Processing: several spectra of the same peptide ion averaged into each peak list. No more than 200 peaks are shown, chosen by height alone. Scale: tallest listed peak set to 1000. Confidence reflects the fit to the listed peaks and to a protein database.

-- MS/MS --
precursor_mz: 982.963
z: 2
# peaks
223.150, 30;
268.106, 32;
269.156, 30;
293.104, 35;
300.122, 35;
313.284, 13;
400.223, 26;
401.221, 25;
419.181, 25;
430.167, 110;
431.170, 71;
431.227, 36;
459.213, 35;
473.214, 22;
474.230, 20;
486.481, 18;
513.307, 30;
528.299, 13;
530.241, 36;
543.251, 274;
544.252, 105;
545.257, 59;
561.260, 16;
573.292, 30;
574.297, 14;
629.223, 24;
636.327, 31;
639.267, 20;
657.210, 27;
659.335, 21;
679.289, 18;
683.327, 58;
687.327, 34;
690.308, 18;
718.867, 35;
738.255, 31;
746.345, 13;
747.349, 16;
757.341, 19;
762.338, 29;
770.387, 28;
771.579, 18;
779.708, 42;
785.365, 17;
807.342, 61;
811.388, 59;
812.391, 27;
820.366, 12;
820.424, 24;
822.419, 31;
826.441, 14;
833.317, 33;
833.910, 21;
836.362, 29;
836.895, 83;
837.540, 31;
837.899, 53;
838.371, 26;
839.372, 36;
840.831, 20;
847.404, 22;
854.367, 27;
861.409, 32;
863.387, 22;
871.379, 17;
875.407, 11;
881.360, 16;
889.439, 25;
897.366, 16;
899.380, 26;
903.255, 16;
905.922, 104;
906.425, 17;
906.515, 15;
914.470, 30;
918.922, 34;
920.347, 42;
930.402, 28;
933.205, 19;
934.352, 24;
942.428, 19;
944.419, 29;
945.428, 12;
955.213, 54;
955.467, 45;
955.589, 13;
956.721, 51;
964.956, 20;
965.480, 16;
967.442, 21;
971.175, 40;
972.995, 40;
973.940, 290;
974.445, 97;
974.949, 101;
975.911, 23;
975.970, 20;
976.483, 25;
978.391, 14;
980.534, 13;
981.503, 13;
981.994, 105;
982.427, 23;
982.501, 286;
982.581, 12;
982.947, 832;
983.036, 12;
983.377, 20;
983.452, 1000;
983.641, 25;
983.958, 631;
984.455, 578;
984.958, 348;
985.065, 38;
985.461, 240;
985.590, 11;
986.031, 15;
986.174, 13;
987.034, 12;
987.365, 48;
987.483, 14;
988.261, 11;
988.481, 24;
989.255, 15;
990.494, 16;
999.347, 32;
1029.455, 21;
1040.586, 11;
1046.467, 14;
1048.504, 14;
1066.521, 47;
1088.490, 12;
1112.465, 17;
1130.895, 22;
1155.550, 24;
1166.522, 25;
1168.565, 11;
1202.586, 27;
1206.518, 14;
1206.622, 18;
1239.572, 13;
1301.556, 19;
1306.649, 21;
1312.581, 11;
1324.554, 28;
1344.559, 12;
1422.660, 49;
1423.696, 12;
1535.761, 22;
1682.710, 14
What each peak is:
293.104: b2
430.167: b3
431.227: y3
543.251: b4
544.252: b4+i
545.257: b4+2i
659.335: y5
822.419: y6
836.362: b14(2+)
836.895: y14(2+)
871.379: a8
881.360: b8-H2O
899.380: b8
973.940: p-H2O(2+)
974.445: p-H2O(2+)+i
974.949: p-H2O(2+)+2i
982.947: p(2+)
983.452: p(2+)+i
983.958: p(2+)+2i
984.455: p(2+)+3i
1046.467: b9
1048.504: y8-H2O
1066.521: y8
1422.660: y12
1535.761: y13
Proposed peptide: EYHLPSGDFPYVEHFK (98%)
Modified residues: none
Bonds covered: 9 of 15

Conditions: The sample material stems from Zea mays. The fragments were produced by CID.